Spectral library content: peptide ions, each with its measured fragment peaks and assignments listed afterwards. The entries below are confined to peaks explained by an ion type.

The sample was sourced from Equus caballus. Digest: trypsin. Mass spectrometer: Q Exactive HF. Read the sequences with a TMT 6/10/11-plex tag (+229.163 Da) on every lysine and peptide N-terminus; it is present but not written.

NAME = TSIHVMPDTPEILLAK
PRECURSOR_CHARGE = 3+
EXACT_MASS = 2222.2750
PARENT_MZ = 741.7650
	110.072;75 [immonium H]
	230.168;100 [tag ion]
	334.700;28 [b4++]
	376.276;78 [y1+]
	384.231;12 [b5++]
	447.311;43 [y2+]
	531.334;20 [b3+]
	560.397;20 [y3+]
	668.392;23 [b4+]
	673.476;16 [y4+]
	767.458;16 [b5+]
	898.504;13 [b6+]
Conf.: 99%